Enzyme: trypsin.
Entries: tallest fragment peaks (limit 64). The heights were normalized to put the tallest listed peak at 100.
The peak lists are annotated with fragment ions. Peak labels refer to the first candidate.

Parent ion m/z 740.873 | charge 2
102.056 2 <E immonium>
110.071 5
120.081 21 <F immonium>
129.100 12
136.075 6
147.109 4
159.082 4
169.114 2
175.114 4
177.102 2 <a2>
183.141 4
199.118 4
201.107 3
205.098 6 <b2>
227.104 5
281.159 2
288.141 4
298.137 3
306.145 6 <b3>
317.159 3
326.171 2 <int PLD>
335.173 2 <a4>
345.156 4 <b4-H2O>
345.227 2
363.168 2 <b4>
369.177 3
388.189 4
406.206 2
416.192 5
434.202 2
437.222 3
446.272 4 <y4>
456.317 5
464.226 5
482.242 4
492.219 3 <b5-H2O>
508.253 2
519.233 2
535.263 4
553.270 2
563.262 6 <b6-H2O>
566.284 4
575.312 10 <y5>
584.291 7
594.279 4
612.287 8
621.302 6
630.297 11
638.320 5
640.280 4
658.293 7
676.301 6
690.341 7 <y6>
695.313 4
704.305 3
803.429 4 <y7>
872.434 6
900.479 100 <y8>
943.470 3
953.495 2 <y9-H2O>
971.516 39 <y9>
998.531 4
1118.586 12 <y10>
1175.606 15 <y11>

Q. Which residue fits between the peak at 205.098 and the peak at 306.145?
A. The spacing of 101.047 matches threonine (T), whose residue mass is 101.048.

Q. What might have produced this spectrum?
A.
  FGTGFAPLDEALSR, probability 0.99

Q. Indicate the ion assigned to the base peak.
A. The peak at m/z 900.479 comes from y8, that is, the last 8 residues (PLDEALSR), charge 1+.

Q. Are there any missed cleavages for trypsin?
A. None.

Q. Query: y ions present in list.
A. y4, y5, y6, y7, y8, y9, y10 and y11.